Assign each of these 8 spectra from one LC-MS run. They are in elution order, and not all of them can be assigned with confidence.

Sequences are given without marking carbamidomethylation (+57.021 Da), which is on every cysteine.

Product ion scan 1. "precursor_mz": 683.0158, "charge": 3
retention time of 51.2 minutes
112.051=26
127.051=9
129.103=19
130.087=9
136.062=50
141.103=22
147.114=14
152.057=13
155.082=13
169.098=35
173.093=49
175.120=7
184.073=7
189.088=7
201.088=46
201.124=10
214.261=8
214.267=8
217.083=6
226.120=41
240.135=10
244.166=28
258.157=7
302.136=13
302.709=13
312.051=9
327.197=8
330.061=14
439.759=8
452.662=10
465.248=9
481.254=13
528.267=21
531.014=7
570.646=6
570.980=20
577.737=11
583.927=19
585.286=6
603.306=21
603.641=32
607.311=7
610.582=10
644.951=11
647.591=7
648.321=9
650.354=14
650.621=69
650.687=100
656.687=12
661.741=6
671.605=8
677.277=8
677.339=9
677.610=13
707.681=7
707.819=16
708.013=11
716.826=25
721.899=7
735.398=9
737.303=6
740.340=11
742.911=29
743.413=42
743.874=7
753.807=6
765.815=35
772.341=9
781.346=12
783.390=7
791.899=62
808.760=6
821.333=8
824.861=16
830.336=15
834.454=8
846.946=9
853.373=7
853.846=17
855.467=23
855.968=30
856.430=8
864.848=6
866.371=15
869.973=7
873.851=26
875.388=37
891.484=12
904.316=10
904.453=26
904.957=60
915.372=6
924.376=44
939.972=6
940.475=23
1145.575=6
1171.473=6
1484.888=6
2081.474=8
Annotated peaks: 175.120 = y1, 327.197 = y5^2+, 791.899 = y13^2+, 904.453 = y15^2+, 603.306 = y15^3+, 939.972 = y16^2+, 169.098 = b2, 240.135 = b3, 465.248 = b5, 439.759 = y7-H3PO4^2+, 742.911 = y13-H3PO4^2+, 783.390 = y13-NH3^2+, 855.467 = y15-H3PO4^2+, 141.103 = a2, 650.354 = p-H3PO4^3+, 677.339 = p-NH3^3+, 603.641 = y15^3+ isotope, 743.413 = y13-H3PO4^2+ isotope, 855.968 = y15-H3PO4^2+ isotope
Rank 1: APAPQPPSLPDRS[+79.9663]PRPQR - 0.90

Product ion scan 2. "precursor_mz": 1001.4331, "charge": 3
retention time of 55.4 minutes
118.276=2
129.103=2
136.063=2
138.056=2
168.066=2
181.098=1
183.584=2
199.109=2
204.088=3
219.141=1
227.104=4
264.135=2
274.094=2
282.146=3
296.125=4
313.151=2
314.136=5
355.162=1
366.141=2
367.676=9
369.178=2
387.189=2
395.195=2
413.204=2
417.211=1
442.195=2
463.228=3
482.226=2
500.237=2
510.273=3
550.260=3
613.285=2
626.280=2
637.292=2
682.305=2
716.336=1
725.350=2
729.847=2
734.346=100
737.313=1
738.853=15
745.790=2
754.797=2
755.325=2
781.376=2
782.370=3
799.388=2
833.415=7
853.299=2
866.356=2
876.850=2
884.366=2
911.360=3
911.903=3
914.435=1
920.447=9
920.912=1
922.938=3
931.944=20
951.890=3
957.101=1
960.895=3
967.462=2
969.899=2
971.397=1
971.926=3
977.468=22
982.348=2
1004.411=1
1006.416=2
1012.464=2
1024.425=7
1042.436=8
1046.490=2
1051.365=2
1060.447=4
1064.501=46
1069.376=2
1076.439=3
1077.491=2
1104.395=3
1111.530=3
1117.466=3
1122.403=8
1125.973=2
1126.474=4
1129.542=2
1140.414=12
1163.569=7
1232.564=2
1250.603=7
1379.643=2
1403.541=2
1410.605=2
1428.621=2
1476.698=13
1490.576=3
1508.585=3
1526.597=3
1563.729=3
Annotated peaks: 463.228 = y5, 550.260 = y6, 637.292 = y7, 734.346 = y8, 367.676 = y8^2+, 833.415 = y9, 417.211 = y9^2+, 920.447 = y10, 977.468 = y11, 1064.501 = y12, 1163.569 = y13, 1250.603 = y14, 1379.643 = y15, 1476.698 = y16, 738.853 = y16^2+, 1563.729 = y17, 782.370 = y17^2+, 931.944 = y20^2+, 967.462 = y21^2+, 853.299 = b7, 982.348 = b8, 1069.376 = b9, 1140.414 = b10, 1526.597 = b14, 876.850 = b16^2+, 969.899 = b18^2+, 716.336 = y8-H2O, 1046.490 = y12-H2O, 729.847 = y16-H2O^2+, 922.938 = y20-H2O^2+, 355.162 = b3-H2O, 442.195 = b4-H3PO4, 626.280 = b6-H3PO4, 755.325 = b7-H3PO4, 884.366 = b8-H3PO4, 971.397 = b9-H3PO4, 1051.365 = b9-H2O, 1042.436 = b10-H3PO4, 1122.403 = b10-H2O, 1428.621 = b14-H3PO4, 1508.585 = b14-H2O, 754.797 = b14-H2O^2+, 911.360 = b17-H2O^2+, 920.912 = b18-H3PO4^2+, 960.895 = b18-H2O^2+, 1004.411 = b19-H2O^2+, 1076.439 = b21-H2O^2+, 1125.973 = b22-H2O^2+, 1126.474 = b22-NH3^2+, 181.098 = int. PT-H2O, 199.109 = int. PT, 227.104 = int. PE, 296.125 = int. PSE-H2O, 314.136 = int. PSE, 387.189 = int. PTTS, 413.204 = int. PESV, 500.237 = int. PESVS, 613.285 = int. PTTSPE
Rank 1: EDKS[+79.9663]PSEESAPTTSPESVSGSVPSSGSSGR - 0.85 / EDKSPS[+79.9663]EESAPTTSPESVSGSVPSSGSSGR - 0.15
These differ only in where the modification sits.

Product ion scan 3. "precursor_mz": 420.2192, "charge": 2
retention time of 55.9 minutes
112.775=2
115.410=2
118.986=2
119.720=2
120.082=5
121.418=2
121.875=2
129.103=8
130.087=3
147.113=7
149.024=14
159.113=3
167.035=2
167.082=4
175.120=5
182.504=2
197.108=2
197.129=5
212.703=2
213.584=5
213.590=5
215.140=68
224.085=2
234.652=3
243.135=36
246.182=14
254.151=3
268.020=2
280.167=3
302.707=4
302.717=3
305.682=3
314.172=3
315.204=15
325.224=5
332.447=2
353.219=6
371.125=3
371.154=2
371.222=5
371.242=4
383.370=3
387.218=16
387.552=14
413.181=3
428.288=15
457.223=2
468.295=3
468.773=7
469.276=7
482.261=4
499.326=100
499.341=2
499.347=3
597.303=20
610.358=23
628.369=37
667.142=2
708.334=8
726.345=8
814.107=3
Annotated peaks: 147.113 = y1, 246.182 = y2, 413.181 = y3, 597.303 = y5, 726.345 = y6, 243.135 = b2, 314.172 = b3, 129.103 = y1-H2O, 130.087 = y1-NH3, 315.204 = y3-H3PO4, 428.288 = y4-H3PO4, 499.326 = y5-H3PO4, 628.369 = y6-H3PO4, 708.334 = y6-H2O, 215.140 = a2
Rank 1: LEALS[+79.9663]VK - 0.99

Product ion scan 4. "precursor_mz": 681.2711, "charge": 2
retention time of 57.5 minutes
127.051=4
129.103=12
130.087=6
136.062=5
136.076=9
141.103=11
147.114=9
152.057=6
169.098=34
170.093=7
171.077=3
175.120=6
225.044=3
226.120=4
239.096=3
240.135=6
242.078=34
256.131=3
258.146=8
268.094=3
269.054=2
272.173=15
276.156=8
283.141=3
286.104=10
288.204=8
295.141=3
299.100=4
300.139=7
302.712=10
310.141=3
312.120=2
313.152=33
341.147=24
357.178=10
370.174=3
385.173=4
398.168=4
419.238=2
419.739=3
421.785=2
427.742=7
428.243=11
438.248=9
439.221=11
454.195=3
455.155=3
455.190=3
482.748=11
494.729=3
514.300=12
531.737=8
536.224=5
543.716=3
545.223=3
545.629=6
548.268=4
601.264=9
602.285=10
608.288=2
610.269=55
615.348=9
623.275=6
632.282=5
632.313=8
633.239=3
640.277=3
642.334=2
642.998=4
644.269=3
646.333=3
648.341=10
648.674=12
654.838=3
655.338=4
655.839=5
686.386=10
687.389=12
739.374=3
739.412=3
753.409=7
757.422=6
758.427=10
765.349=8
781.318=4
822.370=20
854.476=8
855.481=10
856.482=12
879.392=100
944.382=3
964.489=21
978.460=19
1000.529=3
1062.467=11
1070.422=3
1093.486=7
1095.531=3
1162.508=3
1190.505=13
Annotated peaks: 147.114 = y1, 276.156 = y2, 439.221 = y3, 602.285 = y4, 765.349 = y5, 822.370 = y6, 879.392 = y7, 978.460 = y8, 1093.486 = y9, 269.054 = b2, 129.103 = y1-H2O, 130.087 = y1-NH3, 258.146 = y2-H2O, 1162.508 = y10-H3PO4, 171.077 = b2-H3PO4, 286.104 = b3-H3PO4, 385.173 = b4-H3PO4, 632.282 = p-H3PO4^2+, 136.076 = Y immonium
Rank 1: TS[+79.9663]DVGGYYYEK - 0.70 / T[+79.9663]SDVGGYYYEK - 0.25
These differ only in where the modification sits.

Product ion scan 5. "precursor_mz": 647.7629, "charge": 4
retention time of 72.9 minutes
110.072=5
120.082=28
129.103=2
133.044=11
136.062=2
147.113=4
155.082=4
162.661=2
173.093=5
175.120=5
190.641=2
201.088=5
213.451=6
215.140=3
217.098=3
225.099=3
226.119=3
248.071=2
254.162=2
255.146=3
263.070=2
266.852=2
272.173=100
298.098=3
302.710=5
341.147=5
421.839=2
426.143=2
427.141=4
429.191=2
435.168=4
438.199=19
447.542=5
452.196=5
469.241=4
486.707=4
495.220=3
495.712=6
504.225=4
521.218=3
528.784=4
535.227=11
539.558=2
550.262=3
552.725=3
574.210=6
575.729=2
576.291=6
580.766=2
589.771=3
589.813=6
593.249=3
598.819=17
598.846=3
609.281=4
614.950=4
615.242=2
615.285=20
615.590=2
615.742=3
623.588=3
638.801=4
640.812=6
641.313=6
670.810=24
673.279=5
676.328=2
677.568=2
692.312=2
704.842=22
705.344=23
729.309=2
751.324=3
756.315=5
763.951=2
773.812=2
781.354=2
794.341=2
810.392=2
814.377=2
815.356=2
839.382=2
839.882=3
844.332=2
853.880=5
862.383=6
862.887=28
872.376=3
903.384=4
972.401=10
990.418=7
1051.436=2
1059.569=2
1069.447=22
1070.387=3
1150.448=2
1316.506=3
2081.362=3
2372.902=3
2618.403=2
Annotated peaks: 175.120 = y1, 272.173 = y2, 815.356 = y7, 872.376 = y8, 670.810 = y13^2+, 447.542 = y13^3+, 794.341 = y15^2+, 298.098 = b2, 427.141 = b3, 574.210 = b4, 673.279 = b5, 254.162 = y2-H2O, 255.146 = y2-NH3, 756.315 = b6-H3PO4, 903.384 = b7-H3PO4, 452.196 = b7-H3PO4^2+, 990.418 = b8-H3PO4, 1070.387 = b8-H2O, 495.712 = b8-H3PO4^2+, 1150.448 = b9-H3PO4, 575.729 = b9-H3PO4^2+, 133.044 = a1, 226.119 = int. PGA, 341.147 = int. PGAD, 469.241 = int. PGADK, 110.072 = H immonium, 120.082 = F immonium
Rank 1: CHEFVT[+79.9663]FSCPGADKGPDTDDPR - 0.99

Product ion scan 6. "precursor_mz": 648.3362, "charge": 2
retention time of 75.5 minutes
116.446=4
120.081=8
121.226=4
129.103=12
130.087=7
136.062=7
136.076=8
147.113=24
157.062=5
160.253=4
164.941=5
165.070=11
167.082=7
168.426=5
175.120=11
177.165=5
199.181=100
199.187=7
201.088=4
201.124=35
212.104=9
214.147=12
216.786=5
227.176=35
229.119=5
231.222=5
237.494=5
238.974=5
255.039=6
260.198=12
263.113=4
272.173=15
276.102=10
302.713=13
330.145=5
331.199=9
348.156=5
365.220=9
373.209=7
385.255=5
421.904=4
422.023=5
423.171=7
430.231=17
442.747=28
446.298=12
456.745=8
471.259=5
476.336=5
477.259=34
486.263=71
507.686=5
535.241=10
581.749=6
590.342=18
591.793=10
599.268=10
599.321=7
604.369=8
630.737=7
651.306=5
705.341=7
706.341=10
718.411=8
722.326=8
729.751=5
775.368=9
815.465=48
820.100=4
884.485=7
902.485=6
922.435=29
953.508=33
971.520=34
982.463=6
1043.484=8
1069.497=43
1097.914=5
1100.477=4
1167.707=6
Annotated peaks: 147.113 = y1, 260.198 = y2, 446.298 = y4, 604.369 = y6, 718.411 = y7, 815.465 = y8, 982.463 = y9, 1069.497 = y10, 591.793 = y11^2+, 227.176 = b2, 129.103 = y1-H2O, 130.087 = y1-NH3, 884.485 = y9-H3PO4, 442.747 = y9-H3PO4^2+, 971.520 = y10-H3PO4, 486.263 = y10-H3PO4^2+, 199.181 = a2, 201.124 = int. LS, 212.104 = int. PN, 255.039 = int. SS[+79.9663]
Rank 1: LLSS[+79.9663]PNSASVLK - 0.99

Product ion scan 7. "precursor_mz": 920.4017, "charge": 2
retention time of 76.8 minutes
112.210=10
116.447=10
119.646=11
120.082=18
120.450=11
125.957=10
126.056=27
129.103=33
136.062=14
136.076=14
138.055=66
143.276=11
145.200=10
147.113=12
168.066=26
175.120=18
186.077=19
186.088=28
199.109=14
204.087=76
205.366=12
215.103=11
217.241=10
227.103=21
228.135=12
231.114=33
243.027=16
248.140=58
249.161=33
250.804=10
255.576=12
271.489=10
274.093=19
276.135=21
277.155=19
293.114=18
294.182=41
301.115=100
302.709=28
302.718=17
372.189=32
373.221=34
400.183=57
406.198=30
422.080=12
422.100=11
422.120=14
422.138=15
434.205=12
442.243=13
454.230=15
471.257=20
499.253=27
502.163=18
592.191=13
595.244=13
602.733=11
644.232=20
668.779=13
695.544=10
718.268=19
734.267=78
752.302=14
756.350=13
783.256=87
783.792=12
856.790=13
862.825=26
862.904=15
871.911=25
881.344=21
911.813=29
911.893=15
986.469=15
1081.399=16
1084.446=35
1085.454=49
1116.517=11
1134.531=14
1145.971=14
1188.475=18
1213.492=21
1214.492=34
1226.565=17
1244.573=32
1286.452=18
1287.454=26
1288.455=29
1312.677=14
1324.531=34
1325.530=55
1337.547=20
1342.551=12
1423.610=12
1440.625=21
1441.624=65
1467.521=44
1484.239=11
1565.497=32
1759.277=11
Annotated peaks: 175.120 = y1, 373.221 = y3, 1084.446 = y8, 1213.492 = y9, 1440.625 = y11, 186.088 = b2, 301.115 = b3, 400.183 = b4, 499.253 = b5, 756.350 = b7, 442.243 = y4-H3PO4, 752.302 = y6-H2O, 881.344 = y7-NH3, 986.469 = y8-H3PO4, 1324.531 = y10-NH3, 372.189 = a4, 471.257 = a5, 911.893 = p-NH3^2+, 1325.530 = y10-NH3 isotope
Rank 1: GQDVVQEWQETS[+79.9663]PTR - 0.95

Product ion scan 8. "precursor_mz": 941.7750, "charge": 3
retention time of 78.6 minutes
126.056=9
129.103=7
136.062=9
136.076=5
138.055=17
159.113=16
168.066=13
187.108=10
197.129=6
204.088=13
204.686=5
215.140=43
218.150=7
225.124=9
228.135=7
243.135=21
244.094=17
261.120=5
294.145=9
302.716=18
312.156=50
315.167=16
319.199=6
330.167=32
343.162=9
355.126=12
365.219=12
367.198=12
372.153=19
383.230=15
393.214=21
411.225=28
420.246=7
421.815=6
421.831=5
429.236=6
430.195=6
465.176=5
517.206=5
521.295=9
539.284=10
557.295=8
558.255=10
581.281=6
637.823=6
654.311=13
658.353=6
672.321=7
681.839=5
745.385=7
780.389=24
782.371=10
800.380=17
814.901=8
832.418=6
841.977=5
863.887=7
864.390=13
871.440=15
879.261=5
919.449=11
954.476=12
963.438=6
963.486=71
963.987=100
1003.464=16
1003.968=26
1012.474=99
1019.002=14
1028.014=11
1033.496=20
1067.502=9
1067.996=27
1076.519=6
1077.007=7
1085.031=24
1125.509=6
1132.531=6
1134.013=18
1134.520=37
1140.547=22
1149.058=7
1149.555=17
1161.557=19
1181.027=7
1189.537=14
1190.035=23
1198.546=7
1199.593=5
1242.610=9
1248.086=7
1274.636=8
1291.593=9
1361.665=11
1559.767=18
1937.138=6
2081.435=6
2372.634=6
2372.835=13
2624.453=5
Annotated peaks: 218.150 = y2, 319.199 = y3, 420.246 = y4, 521.295 = y5, 658.353 = y6, 745.385 = y7, 832.418 = y8, 919.449 = y9, 1033.496 = y10, 1161.557 = y11, 581.281 = y11^2+, 1274.636 = y12, 637.823 = y12^2+, 1361.665 = y13, 1559.767 = y15, 780.389 = y15^2+, 863.887 = y16^2+, 1012.474 = y19^2+, 1134.013 = y21^2+, 243.135 = b2, 330.167 = b3, 429.236 = b4, 557.295 = b5, 672.321 = b6, 800.380 = b7, 129.103 = y1-H2O, 814.901 = y16-H3PO4^2+, 871.440 = y17-H3PO4^2+, 963.486 = y19-H3PO4^2+, 1003.464 = y19-H2O^2+, 1003.968 = y19-NH3^2+, 1067.502 = y20-H2O^2+, 1067.996 = y20-NH3^2+, 1085.031 = y21-H3PO4^2+, 1125.509 = y21-NH3^2+, 1149.058 = y22-H3PO4^2+, 1189.537 = y22-NH3^2+, 225.124 = b2-H2O, 312.156 = b3-H2O, 411.225 = b4-H2O, 539.284 = b5-H2O, 654.311 = b6-H2O, 782.371 = b7-H2O, 215.140 = a2, 159.113 = int. SV-CO, 187.108 = int. SV, 228.135 = int. VQ, 244.094 = int. QD, 315.167 = int. SVQ, 343.162 = int. VQD, 372.153 = int. QDQ, 430.195 = int. SVQD, 465.176 = int. PSLS[+79.9663], 864.390 = y16^2+ isotope, 963.987 = y19-H3PO4^2+ isotope, 1134.520 = y21^2+ isotope, 1149.555 = y22-H3PO4^2+ isotope, 1190.035 = y22-NH3^2+ isotope
Rank 1: ELSVQDQPSLS[+79.9663]PTSLQNSSSHTTTAK - 0.99

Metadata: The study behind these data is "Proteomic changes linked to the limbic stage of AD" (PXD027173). The sample under study is from Homo sapiens. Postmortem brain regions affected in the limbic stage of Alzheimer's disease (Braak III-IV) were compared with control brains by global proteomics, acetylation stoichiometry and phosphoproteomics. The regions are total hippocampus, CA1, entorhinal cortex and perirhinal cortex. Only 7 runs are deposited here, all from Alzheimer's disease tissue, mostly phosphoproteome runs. Conditions of this sample: material: brain tissue, perirhinal cortex; clinical group: Alzheimer's disease (Braak stage III-IV); extract: Fe(III)-IMAC phosphopeptide enrichment. Digest: trypsin. Spectra from Q Exactive HF, fragmentation method HCD.